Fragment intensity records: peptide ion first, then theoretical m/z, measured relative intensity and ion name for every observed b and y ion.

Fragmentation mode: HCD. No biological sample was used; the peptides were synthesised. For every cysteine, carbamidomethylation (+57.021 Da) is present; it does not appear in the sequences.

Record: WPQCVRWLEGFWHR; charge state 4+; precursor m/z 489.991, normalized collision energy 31
156.593 35 y2^2
175.119 290 y1
249.632 105 y3^2
312.178 349 y2
323.166 46 y4^2
351.677 81 y5^2
416.198 35 y6^2
498.257 441 y3
515.923 35 y11^3
563.784 105 b8^2
590.960 999 y13^3
643.831 46 y9^2
645.326 46 y4
693.365 151 y10^2
702.347 256 y5
773.380 697 y11^2
831.390 186 y6
837.410 488 y12^2
1126.562 35 b8

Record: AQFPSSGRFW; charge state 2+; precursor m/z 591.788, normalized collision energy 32
200.103 609 b2
205.097 20 y1
347.171 80 b3
418.706 260 y7^2
492.240 90 y8^2
565.288 30 y4
652.320 70 y5
739.352 200 y6
836.405 999 y7
983.473 350 y8

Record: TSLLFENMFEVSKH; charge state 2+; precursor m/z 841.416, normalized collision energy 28
156.077 689 y1
189.087 138 b2
302.171 792 b3
371.204 344 y3
415.255 379 b4
470.272 207 y4
562.324 103 b5
599.315 138 y5
634.292 241 y10^2
690.834 482 y11^2
746.383 241 y6
747.376 310 y12^2
790.893 103 y13^2
805.409 69 b7
877.424 103 y7
936.450 69 b8
991.467 344 y8
1120.509 586 y9
1267.578 999 y10
1380.662 310 y11